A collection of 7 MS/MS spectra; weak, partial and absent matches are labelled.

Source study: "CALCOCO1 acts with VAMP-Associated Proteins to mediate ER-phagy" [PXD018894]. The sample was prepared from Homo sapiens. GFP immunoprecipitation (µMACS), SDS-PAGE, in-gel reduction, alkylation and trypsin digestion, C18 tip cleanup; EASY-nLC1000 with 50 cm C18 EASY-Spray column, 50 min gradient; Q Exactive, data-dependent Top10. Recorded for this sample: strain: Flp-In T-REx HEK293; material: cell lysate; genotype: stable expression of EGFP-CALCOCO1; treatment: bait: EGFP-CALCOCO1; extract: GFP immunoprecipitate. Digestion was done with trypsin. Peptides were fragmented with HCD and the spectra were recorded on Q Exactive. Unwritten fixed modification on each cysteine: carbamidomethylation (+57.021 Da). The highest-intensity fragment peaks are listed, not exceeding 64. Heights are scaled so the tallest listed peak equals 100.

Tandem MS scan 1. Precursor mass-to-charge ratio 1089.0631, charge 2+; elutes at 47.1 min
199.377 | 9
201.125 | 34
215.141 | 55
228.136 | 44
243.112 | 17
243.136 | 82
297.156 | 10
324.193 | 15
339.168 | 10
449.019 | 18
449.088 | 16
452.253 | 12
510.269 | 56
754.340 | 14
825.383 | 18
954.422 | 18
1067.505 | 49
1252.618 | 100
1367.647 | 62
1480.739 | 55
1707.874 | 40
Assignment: ELVQNLLDGKIEAEDFTSR
Posterior probability: 0.99
Peak labels: a2+ at 215.141 | internal VQ at 228.136 | internal QN at 243.112 | b2+ at 243.136 | b3-H2O+ at 324.193 | b4-H2O+ at 452.253 | y4+ at 510.269 | y6+ at 754.340 | y7+ at 825.383 | y8+ at 954.422 | y9+ at 1067.505 | y11+ at 1252.618 | y12+ at 1367.647 | y13+ at 1480.739 | y15+ at 1707.874

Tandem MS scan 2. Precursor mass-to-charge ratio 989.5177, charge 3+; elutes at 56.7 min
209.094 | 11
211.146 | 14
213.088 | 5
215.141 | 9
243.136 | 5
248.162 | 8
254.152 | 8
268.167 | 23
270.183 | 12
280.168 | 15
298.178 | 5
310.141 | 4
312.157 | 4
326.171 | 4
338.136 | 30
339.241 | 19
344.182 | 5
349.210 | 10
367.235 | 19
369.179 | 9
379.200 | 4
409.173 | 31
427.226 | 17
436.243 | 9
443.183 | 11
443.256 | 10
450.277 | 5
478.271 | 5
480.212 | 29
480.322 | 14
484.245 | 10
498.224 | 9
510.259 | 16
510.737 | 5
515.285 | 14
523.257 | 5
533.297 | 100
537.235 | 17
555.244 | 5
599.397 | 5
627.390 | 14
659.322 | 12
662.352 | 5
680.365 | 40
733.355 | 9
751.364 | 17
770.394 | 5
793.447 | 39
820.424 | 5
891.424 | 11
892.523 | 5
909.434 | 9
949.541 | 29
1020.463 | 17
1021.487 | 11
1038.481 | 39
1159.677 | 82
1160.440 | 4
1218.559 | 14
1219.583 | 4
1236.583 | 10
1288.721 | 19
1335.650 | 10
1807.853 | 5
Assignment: EPEAAGPVGTEPTVETLEPLGVLFPSTTK
Posterior probability: 0.99
Peak labels: b2-H2O+ at 209.094 | internal PL at 211.146 | internal TL at 215.141 | internal LE at 243.136 | y2+ at 248.162 | internal GPV at 254.152 | internal PLG at 268.167 | internal LGV at 270.183 | internal PTV-H2O at 280.168 | internal PTV at 298.178 | internal ETL-H2O at 326.171 | b3-H2O+ at 338.136 | internal ETL at 344.182 | y3+ at 349.210 | internal PLGV at 367.235 | internal PEAA at 369.179 | b4-H2O+ at 409.173 | y4+ at 436.243 | internal VETL at 443.256 | b5-H2O+ at 480.212 | internal PLGVL at 480.322 | internal PVGTE at 484.245 | b5+ at 498.224 | y5-H2O+ at 515.285 | internal PEAAGP at 523.257 | y5+ at 533.297 | b6-H2O+ at 537.235 | b6+ at 555.244 | internal PLGVLF at 627.390 | y6-H2O+ at 662.352 | y6+ at 680.365 | b8-H2O+ at 733.355 | b8+ at 751.364 | y7+ at 793.447 | b10-H2O+ at 891.424 | y8+ at 892.523 | b10+ at 909.434 | y9+ at 949.541 | b11-H2O+ at 1020.463 | b11+ at 1038.481 | y11+ at 1159.677 | b13-H2O+ at 1218.559 | b13+ at 1236.583 | y12+ at 1288.721 | b14+ at 1335.650

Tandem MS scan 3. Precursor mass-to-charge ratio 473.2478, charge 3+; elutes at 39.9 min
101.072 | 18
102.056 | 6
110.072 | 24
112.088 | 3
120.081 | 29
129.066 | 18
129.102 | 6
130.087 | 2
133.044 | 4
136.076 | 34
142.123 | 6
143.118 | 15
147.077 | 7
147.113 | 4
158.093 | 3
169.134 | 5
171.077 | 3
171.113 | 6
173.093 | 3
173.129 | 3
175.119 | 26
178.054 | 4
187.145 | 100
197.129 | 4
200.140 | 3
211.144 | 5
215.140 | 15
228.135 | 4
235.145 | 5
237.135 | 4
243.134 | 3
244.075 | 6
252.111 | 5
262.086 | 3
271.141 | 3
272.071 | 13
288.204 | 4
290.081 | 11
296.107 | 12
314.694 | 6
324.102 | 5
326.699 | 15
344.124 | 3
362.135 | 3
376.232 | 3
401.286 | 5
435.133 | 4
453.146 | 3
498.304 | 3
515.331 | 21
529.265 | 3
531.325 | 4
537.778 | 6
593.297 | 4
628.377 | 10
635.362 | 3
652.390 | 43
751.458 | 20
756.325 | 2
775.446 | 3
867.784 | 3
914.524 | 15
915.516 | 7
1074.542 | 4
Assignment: TLECYVHNLLR
Posterior probability: 0.50
Not ruled out: TIECYVHNLLR, 0.50
Leucine and isoleucine cannot be told apart here.
Peak labels (first sequence): immonium E at 102.056 | immonium H at 110.072 | immonium R-NH3 at 112.088 | immonium C(cam) at 133.044 | immonium Y at 136.076 | y1-NH3+ at 158.093 | y1+ at 175.119 | a2+ at 187.145 | b2-H2O+ at 197.129 | internal NL-CO at 200.140 | b2+ at 215.140 | internal NL at 228.135 | internal VH at 237.135 | internal LE at 243.134 | internal HN at 252.111 | internal EC-CO at 262.086 | internal EC-H2O at 272.071 | y2+ at 288.204 | internal EC at 290.081 | internal CY-CO at 296.107 | internal CY at 324.102 | y5++ at 326.699 | y6++ at 376.232 | y3+ at 401.286 | internal ECY-H2O at 435.133 | internal ECY at 453.146 | y4-NH3+ at 498.304 | y4+ at 515.331 | y8-NH3++ at 529.265 | y8++ at 537.778 | y9-H2O++ at 593.297 | y5-NH3+ at 635.362 | y5+ at 652.390 | y6+ at 751.458 | y7+ at 914.524

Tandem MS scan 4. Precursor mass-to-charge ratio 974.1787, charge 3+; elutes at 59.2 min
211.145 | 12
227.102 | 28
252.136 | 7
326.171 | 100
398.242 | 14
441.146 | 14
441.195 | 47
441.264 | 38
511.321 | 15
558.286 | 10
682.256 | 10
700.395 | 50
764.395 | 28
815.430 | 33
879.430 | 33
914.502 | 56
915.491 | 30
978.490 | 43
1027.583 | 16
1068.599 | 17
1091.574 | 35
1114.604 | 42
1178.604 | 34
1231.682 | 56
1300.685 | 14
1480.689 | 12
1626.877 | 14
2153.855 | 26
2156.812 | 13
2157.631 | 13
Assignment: IPTAKPELFAYPLDWSIVDSILM(ox)ER
Posterior probability: 0.90
Peak labels: b2+ at 211.145 | internal PLD at 326.171 | b5+ at 511.321 | y6-CH4SO+ at 700.395 | y6+ at 764.395 | y7+ at 879.430 | b16++ at 915.491 | y8+ at 978.490 | b10+ at 1068.599 | y9+ at 1091.574 | y10-CH4SO+ at 1114.604 | y10+ at 1178.604 | b11+ at 1231.682 | b23-NH3++ at 1300.685

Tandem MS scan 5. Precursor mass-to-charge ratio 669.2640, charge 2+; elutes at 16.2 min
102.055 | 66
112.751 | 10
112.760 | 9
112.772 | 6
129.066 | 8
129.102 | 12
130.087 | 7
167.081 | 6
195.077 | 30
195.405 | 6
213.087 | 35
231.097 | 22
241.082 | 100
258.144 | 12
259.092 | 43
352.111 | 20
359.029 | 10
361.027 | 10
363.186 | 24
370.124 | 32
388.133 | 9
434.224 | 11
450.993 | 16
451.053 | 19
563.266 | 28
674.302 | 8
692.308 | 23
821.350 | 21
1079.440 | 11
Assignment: EEEEEEEASEK
Posterior probability: 0.99
Peak labels: a1+ at 102.055 | y1-H2O+ at 129.102 | y1-NH3+ at 130.087 | a2+ at 231.097 | b2-H2O+ at 241.082 | y2-H2O+ at 258.144 | b2+ at 259.092 | y3+ at 363.186 | b3-H2O+ at 370.124 | b3+ at 388.133 | y4+ at 434.224 | y5+ at 563.266 | y6-H2O+ at 674.302 | y6+ at 692.308 | y7+ at 821.350 | y9+ at 1079.440

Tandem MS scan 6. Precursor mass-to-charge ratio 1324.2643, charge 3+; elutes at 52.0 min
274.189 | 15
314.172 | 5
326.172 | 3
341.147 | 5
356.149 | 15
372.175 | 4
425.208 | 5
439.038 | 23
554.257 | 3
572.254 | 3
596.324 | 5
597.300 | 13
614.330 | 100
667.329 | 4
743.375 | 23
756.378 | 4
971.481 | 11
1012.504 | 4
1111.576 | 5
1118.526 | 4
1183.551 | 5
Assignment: EELAELAQQVNPEEIQLGEDEDEDEM(ox)DLEPNEVR
Posterior probability: 0.90
Peak labels: y2+ at 274.189 | internal ELA at 314.172 | internal NPE at 341.147 | internal PEE at 356.149 | b3+ at 372.175 | b4-H2O+ at 425.208 | b5-H2O+ at 554.257 | b5+ at 572.254 | y5-H2O+ at 596.324 | y5-NH3+ at 597.300 | y5+ at 614.330 | b6-H2O+ at 667.329 | y6+ at 743.375 | b7+ at 756.378 | y8+ at 971.481 | b9+ at 1012.504 | b10+ at 1111.576 | y9+ at 1118.526

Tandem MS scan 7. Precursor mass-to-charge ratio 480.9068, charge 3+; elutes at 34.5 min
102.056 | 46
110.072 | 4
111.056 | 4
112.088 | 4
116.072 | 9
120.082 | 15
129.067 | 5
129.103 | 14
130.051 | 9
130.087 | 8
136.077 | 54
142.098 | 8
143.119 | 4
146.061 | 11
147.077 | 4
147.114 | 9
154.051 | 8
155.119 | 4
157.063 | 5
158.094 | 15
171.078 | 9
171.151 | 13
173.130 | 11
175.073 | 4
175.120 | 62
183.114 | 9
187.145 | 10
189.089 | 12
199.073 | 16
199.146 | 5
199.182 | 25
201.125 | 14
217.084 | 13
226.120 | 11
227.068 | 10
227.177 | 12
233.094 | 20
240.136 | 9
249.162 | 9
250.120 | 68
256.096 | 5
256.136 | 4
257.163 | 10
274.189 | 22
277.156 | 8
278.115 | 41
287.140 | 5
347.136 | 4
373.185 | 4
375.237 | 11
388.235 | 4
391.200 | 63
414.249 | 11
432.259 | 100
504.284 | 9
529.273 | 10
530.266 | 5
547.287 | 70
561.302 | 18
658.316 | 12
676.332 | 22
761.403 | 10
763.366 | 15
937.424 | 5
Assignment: NYLLSSSEDGTVR
Posterior probability: 0.99
Peak labels: immonium E at 102.056 | immonium R-NH3 at 112.088 | immonium Y at 136.077 | internal SS-CO at 147.077 | internal SS-H2O at 157.063 | y1-NH3+ at 158.094 | internal LS-CO at 173.130 | internal SS at 175.073 | y1+ at 175.120 | internal LS-H2O at 183.114 | internal SE-CO at 189.089 | internal SE-H2O at 199.073 | internal LL-CO at 199.182 | internal LS at 201.125 | internal SE at 217.084 | internal LL at 227.177 | internal YL-CO at 249.162 | a2+ at 250.120 | y2-NH3+ at 257.163 | y2+ at 274.189 | internal YL at 277.156 | b2+ at 278.115 | b3-H2O+ at 373.185 | y3+ at 375.237 | b3+ at 391.200 | y4-H2O+ at 414.249 | y4+ at 432.259 | b4+ at 504.284 | y5-H2O+ at 529.273 | y5+ at 547.287 | y6-H2O+ at 658.316 | y6+ at 676.332 | y7+ at 763.366 | y9+ at 937.424